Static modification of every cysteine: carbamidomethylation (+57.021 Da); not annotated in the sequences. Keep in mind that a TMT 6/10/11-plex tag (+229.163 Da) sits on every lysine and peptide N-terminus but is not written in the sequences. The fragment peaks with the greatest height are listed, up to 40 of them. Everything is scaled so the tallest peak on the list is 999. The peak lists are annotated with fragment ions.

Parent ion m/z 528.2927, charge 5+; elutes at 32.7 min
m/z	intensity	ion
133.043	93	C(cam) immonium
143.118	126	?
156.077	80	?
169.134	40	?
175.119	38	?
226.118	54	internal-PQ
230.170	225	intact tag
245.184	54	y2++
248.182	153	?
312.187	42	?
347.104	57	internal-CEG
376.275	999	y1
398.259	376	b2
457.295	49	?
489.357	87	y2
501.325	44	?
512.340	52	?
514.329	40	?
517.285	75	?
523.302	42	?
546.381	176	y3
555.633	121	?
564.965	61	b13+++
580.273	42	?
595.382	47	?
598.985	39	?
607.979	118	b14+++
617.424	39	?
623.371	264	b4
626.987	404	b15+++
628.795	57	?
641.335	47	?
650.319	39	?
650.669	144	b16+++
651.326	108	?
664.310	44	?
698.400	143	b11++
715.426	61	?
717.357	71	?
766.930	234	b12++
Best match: PAPQPPVPRPEHCEGAAAGLK [firm]
Modifications: only the fixed ones | Formula: C111[13C]8H191N31[15N]2O32S | Calculated monoisotopic mass: 2636.4263 Da | Precursor mass error: +0.3 ppm | Matched intensity: 70% | Backbone bonds with an ion: 11 of 20 | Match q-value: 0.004

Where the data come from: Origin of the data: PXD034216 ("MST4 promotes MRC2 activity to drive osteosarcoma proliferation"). The material is from Homo sapiens. Sample conditions: strain: SaOS-2; material: osteosarcoma cells; tmt mix: MST4 overexpression and empty vector control, three replicates each. Proteins were digested with trypsin. Spectra were recorded on Orbitrap Fusion using HCD fragmentation.